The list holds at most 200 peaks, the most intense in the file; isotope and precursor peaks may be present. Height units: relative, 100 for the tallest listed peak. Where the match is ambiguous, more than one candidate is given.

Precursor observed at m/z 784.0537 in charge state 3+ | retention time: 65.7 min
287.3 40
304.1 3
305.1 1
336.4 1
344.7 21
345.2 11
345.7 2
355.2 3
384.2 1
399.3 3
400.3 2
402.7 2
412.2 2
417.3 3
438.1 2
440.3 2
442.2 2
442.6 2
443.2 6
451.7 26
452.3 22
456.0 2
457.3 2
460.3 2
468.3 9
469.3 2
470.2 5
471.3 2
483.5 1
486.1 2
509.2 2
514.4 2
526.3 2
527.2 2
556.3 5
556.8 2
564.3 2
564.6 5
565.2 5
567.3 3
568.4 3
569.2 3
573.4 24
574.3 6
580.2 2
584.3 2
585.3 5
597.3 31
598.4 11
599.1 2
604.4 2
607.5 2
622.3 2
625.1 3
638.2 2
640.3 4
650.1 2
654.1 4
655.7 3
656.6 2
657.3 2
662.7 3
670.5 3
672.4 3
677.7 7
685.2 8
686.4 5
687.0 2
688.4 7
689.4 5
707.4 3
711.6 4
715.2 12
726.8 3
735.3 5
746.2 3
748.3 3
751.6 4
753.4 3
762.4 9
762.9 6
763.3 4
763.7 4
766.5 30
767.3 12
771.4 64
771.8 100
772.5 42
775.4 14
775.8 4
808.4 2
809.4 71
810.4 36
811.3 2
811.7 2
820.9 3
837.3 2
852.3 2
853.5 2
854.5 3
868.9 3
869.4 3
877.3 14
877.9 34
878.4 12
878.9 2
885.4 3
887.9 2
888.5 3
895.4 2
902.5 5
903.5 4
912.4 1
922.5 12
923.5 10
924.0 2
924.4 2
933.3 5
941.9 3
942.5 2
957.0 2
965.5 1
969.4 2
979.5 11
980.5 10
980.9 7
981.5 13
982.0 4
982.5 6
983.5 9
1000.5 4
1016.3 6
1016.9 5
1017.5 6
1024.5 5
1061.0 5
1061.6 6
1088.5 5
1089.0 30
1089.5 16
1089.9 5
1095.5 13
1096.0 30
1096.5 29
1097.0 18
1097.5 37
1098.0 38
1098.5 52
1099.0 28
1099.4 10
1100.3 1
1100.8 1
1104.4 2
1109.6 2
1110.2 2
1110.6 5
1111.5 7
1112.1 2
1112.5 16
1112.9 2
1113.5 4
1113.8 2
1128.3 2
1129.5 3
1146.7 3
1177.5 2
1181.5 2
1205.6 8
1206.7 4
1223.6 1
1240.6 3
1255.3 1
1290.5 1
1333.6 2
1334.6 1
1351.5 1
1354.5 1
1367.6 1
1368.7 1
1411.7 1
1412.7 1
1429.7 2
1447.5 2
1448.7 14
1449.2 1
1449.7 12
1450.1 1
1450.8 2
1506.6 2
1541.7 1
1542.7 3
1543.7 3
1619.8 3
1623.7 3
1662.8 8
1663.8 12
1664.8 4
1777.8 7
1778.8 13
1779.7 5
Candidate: (+304.21)-YEPDLGPEQDVDDLRER (confidence 0.99)
Mods: a TMTpro tag on the N-terminus; Elemental formula: C94[13C]7H157N25[15N]2O37; Precursor error: -0.7 ppm; Cleavages seen: 11 of 16; Observed mass: 2349.139 Da
Marked peaks: 304.1: y2; 287.3: y4++; 688.4: y5; 344.7: y5++; 902.5: y7; 451.7: y7++; 715.2: y12++; 771.8: y13++; 877.9: y15++; 468.3: b1; 597.3: b2; 809.4: b4; 922.5: b5; 979.5: b6; 1205.6: b8; 1448.7: b10; 1662.8: b12; 1777.8: b13; 1089.0: b16++; 762.4: y13-H2O++; 440.3: a1; 573.4: y4 or y9++; 469.3: b1 13C; 598.4: b2 13C; 810.4: b4 13C; 903.5: y7 13C; 1206.7: b8 13C

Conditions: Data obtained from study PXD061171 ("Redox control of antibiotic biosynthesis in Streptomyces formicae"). The origin of the sample is Streptomyces formicae. Sample details: material: whole-cell biomass; medium: SFM agar; time: 5 days growth. Protease: trypsin. Instrument used: Orbitrap Eclipse. Fragmentation used: CID. Low-resolution MS/MS; allow 0.5 m/z on fragment masses.